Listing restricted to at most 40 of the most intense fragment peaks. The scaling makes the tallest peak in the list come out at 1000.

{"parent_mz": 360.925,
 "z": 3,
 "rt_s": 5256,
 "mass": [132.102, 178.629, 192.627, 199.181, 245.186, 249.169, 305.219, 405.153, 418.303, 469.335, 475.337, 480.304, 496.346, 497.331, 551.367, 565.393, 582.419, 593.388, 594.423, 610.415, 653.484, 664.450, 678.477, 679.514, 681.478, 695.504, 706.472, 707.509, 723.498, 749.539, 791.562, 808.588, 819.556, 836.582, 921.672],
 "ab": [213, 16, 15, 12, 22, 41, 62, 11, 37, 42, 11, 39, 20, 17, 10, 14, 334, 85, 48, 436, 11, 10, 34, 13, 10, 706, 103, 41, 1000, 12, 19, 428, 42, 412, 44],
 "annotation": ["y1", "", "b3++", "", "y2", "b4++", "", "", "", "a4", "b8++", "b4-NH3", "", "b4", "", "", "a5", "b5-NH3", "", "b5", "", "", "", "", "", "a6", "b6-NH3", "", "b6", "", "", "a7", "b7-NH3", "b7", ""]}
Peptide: RRALLLLLL [near certain, 99%]
Molecular formula: C51H97N15O10; Protein: Lysosomal Pro-X carboxypeptidase (PRCP, P42785); Location: 3-11; Neutral mass: 1079.753 Da; Residues whose order the peaks leave open: R1-A3

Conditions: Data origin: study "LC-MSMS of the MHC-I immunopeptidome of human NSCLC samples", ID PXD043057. The sample under study is from Homo sapiens. Experimental condition: material: lung tumor tissue; clinical group: non-small cell lung carcinoma; extract: MHC class I immunoprecipitation (W6/32), eluted peptides. Was there a digestion step? No, the peptides were measured without protease treatment. MS used: orbitrap.